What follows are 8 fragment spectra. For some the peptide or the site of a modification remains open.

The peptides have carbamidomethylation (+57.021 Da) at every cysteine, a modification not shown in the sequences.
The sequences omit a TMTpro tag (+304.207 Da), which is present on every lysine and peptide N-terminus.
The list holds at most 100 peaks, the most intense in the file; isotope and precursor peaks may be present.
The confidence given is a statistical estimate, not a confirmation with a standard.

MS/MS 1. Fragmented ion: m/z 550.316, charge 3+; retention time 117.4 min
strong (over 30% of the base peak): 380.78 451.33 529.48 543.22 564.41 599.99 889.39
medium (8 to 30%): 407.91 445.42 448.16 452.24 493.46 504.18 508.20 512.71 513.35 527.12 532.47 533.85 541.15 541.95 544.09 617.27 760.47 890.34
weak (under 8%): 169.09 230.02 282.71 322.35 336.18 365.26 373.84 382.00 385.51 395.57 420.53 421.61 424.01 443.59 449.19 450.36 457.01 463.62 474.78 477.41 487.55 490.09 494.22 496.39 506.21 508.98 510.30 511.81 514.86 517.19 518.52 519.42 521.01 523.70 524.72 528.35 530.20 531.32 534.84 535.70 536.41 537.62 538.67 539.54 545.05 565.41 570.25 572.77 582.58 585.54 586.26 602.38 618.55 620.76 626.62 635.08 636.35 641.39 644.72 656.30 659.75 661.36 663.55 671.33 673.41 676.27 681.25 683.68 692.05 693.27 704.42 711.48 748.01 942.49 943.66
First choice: unknown
Measured neutral mass: 1647.926 Da

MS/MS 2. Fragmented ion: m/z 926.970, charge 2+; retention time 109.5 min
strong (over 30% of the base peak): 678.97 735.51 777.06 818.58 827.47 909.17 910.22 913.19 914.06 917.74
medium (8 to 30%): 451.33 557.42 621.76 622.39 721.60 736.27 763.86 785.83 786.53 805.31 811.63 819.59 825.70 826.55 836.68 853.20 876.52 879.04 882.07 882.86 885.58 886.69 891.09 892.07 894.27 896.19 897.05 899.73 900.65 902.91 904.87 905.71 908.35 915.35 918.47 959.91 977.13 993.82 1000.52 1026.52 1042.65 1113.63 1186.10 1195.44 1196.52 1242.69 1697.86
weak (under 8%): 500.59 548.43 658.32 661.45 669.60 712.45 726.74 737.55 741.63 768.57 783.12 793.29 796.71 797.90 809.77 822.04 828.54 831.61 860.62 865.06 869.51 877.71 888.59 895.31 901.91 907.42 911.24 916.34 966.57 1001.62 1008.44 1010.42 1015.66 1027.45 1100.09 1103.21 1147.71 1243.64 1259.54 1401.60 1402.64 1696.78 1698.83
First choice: no confident match
Measured neutral mass: 1851.925 Da

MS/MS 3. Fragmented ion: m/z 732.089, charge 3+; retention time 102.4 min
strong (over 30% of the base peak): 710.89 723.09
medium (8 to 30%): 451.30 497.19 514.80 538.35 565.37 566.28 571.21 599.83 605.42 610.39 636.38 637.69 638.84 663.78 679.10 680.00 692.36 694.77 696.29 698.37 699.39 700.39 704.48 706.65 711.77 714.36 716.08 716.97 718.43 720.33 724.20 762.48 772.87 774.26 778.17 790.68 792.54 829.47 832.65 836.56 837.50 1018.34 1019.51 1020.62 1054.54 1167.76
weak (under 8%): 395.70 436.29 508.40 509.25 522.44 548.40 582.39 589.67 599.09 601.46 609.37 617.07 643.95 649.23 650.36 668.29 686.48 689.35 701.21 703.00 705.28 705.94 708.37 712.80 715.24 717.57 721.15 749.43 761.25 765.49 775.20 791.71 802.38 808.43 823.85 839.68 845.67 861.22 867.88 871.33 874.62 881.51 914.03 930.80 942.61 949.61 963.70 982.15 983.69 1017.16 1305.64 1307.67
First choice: unassigned
Measured neutral mass: 2193.245 Da

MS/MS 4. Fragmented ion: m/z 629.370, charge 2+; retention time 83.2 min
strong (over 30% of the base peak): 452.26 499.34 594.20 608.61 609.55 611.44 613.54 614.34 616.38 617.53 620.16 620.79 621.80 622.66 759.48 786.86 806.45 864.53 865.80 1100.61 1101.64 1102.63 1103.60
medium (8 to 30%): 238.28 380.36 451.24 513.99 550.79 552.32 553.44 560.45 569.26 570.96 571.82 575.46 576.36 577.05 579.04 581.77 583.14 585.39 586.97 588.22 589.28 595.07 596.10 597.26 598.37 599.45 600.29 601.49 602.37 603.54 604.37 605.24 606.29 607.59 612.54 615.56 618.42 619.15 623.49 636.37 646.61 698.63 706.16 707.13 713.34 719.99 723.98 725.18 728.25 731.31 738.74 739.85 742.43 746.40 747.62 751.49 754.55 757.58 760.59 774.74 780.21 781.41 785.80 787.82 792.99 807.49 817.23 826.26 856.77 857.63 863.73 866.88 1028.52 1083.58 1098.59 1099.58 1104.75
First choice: FGIHPVAGR
Confidence: low
Measured neutral mass: 1256.725 Da
Fragment ions:
mz,ion
452.26,b1
499.34,y5
620.16,precursor-H2O^2
636.37,y6
759.48,b4
760.59,b4 M+1
806.45,y8
807.49,y8 M+1
1083.58,b8

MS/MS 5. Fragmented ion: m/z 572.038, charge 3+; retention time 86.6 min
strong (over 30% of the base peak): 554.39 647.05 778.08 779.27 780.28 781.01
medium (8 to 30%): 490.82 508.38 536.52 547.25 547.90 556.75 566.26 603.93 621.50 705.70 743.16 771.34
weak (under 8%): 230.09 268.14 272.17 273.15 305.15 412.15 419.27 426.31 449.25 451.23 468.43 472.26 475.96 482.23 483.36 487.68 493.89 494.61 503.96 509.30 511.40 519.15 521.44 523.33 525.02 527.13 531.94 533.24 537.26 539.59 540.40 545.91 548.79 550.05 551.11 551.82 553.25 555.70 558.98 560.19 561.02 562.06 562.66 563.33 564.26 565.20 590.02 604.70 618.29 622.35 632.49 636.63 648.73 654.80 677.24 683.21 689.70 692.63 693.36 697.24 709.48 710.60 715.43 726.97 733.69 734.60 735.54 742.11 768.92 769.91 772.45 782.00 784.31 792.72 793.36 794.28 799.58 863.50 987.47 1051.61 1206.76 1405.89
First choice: NKELIGK
Confidence: high
Chemical formula: C59[13C]21H139N13[15N]6O20; Explained intensity: 17%; Bonds covered: 6 of 6; Measured neutral mass: 1713.092 Da
Fragment ions:
mz,ion
419.27,b1
451.23,y1
490.82,b3^2
508.38,y2
509.30,y2 M+1
547.25,b4^2
566.26,precursor-H2O^3
603.93,b5^2
621.50,y3
622.35,y3 M+1
648.73,y6^2
734.60,y4
735.54,y4 M+1
863.50,y5

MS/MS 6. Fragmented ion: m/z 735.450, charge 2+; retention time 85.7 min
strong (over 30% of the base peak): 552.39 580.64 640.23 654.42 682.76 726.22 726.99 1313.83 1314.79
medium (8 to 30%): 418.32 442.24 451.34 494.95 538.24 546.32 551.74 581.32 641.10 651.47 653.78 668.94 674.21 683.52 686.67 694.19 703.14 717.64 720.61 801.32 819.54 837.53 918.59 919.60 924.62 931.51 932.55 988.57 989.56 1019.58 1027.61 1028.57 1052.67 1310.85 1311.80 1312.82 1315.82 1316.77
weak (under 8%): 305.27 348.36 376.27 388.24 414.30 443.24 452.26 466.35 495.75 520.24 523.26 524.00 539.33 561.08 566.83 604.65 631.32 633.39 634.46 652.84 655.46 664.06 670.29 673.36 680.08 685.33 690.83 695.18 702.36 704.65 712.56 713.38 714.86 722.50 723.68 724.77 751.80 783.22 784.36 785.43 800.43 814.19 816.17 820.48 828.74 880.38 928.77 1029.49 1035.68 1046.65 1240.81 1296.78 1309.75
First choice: LQSGEVTK
Confidence: high
Chemical formula: C52[13C]14H114N12[15N]4O20; Explained intensity: 22%; Bonds covered: 6 of 7; From protein: Putative monooxygenase p33MONOX (KIAA1191, Q96A73); Measured neutral mass: 1468.885 Da
Fragment ions:
mz,ion
418.32,b1
451.34,y1
452.26,y1 M+1
546.32,b2
552.39,y2
633.39,b3
634.46,y3-NH3
651.47,y3
673.36,b4-NH3
726.22,precursor-H2O^2
819.54,b5 or y5-H2O
837.53,y5
918.59,b6
919.60,b6 M+1
924.62,y6
1019.58,b7
1035.68,y7-NH3
1052.67,y7

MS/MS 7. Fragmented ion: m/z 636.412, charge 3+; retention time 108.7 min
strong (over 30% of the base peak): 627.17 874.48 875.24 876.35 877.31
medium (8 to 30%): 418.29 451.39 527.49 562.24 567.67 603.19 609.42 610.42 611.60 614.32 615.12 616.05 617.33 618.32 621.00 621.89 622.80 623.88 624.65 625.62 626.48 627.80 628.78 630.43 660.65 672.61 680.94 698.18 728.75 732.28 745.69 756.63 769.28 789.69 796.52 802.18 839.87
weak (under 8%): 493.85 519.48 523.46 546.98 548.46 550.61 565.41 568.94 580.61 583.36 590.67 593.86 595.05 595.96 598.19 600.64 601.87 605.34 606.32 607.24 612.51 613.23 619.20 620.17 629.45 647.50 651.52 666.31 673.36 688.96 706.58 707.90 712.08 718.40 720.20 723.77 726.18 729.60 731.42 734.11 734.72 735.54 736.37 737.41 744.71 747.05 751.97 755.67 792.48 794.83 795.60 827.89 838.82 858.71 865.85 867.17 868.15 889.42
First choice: unassigned
Measured neutral mass: 1906.214 Da

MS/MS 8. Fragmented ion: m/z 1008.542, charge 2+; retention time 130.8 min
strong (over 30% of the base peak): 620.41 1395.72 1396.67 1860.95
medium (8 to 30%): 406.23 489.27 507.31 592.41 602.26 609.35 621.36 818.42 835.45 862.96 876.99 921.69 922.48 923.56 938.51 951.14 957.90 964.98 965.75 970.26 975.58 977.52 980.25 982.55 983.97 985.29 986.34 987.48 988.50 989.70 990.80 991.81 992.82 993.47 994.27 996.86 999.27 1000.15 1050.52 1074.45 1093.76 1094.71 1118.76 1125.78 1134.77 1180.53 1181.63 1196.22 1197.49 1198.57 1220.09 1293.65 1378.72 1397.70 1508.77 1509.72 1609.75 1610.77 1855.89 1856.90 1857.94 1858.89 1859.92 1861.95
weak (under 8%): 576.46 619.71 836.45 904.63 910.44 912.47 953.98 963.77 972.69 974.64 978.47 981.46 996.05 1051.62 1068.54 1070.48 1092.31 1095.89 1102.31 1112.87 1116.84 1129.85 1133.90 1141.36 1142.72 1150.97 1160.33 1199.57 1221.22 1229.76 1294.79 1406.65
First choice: TTLPTFQSPEFSVTR isolated at M+1
Confidence: high
Chemical formula: C85[13C]7H144N20[15N]2O28; Explained intensity: 39%; Bonds covered: 8 of 14; Measured neutral mass: 2015.069 Da (M+1 peak)
Fragment ions:
mz,ion
406.23,b1
489.27,b2-H2O
507.31,b2
592.41,a3
609.35,y5
620.41,b3
621.36,b3 M+1
818.42,b5 or y7-NH3
835.45,y7
836.45,y7 M+1
922.48,y8
923.56,y8 M+1
999.27,precursor-H2O^2
1050.52,y9
1051.62,y9 M+1
1093.76,b7
1094.71,b7 M+1
1180.53,y10-NH3 or b8
1197.49,y10
1378.72,y12-NH3 or a10
1395.72,y12
1396.67,y12 M+1
1406.65,b10
1508.77,y13
1609.75,y14

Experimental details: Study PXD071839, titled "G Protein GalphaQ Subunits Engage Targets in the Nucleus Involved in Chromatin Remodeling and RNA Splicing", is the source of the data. The sample analysed here came from Homo sapiens. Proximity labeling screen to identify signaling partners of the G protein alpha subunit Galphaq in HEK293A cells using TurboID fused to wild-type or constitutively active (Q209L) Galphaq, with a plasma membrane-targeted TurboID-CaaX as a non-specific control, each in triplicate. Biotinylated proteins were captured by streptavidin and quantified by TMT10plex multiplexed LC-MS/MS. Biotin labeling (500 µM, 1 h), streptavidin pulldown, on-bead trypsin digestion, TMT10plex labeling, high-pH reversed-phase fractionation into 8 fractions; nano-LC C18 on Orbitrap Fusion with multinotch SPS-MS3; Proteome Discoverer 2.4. The protease here was trypsin. Fragmentation by CID; spectra measured on Orbitrap Fusion. Expect fragment mass errors of up to 0.5 m/z.